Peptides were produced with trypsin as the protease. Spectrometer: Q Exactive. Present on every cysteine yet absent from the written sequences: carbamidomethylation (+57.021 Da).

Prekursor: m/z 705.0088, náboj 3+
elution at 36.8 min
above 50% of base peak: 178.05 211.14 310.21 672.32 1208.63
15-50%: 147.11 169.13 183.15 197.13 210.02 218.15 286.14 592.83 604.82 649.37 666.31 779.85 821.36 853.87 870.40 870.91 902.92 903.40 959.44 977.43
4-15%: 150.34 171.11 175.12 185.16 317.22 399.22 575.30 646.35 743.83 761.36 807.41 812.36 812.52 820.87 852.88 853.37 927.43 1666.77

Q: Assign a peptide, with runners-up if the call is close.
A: VPLVM[Oxidation]AGSIDHTDADEEVAK (confident)

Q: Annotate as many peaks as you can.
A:
y1 147.11
a2 169.13
b2 197.13
y2 218.15
b3 310.21
y3 317.22
y5 575.30
y6-H2O 672.32
y14++ 743.83
y7 761.36
y16-CH4SO++ 820.87
y16++ 852.88
y16++ isotope 853.37
y9-H2O 959.44
y9 977.43

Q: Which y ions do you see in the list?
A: y1, y2, y3, y5, y7, y9, y14 and y16.

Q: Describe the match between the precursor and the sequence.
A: A theoretical m/z of 705.0088 puts the error at 0.0 ppm.

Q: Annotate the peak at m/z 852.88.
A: The ion y16++ accounts for m/z 852.88: the last 16 residues (MAGSIDHTDADEEVAK), charge 2+.